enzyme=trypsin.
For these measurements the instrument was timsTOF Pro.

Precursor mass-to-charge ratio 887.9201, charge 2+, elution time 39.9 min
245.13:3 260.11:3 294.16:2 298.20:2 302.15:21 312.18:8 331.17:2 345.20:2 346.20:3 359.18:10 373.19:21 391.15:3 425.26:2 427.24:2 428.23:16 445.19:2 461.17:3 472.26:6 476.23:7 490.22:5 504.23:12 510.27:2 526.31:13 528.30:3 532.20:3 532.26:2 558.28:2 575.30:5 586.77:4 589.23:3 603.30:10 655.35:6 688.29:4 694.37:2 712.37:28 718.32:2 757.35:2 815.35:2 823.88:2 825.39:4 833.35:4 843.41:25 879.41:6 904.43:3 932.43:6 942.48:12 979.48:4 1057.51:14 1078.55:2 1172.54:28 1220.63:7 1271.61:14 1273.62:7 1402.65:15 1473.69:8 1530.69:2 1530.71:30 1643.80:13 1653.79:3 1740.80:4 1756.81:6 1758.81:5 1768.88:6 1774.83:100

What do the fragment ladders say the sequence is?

The precursor ion (m/z 887.9201, charge 2+) has a neutral mass of 1773.826 Da.

We read the y series from the C-terminus, starting from water plus a proton (19.018):
y2 312.18: +293.16 = a mass that would fit H + R
y3 425.26: +113.08 = L/I
y4 526.31: +101.05 = T
y5 655.35: +129.04 = E
y6 712.37: +57.02 = G
y7 843.41: +131.04 = M
y8 942.48: +99.07 = V
y9 1057.51: +115.03 = D
y10 1172.54: +115.03 = D
y11 1271.61: +99.07 = V
y12 1402.65: +131.04 = M
y13 1473.69: +71.04 = A
y14 1530.71: +57.02 = G
y15 1643.80: +113.09 = L/I
Taking the last y ion from MH+ leaves 131.03 = M

b ladder, starting at 1.007 for a proton, read from the N-terminus:
b2 245.13: +244.12 = a mass that would fit F + P, or L/I + M
b3 302.15: +57.02 = G
b4 373.19: +71.04 = A
b5 504.23: +131.04 = M
b6 603.30: +99.07 = V
b7 718.32: +115.02 = D
b8 833.35: +115.03 = D
b9 932.43: +99.08 = V

Result: MLGAMVDDVMGETL[293.16], incomplete where a mass is shown. L is written for L/I.

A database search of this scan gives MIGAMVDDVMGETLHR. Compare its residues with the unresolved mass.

HR weighs 293.160, for the gap of 293.16.
The peptide's calculated mass is 1773.821 Da.

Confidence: secure, 99%
Assignments:
312.18: y2
425.26: y3
526.31: y4
655.35: y5
712.37: y6
843.41: y7
942.48: y8
1057.51: y9
1172.54: y10
586.77: y10++
1271.61: y11
1402.65: y12
1473.69: y13
1530.71: y14
1643.80: y15
245.13: b2
302.15: b3
373.19: b4
504.23: b5
603.30: b6
718.32: b7
833.35: b8
932.43: b9
694.37: y6-H2O
825.39: y7-H2O
757.35: y14-NH3++
815.35: b8-H2O
345.20: a4
476.23: a5
575.30: a6
904.43: a9
879.41: p-NH3++
1774.83: p
260.11: internal-GAM
359.18: internal-GAMV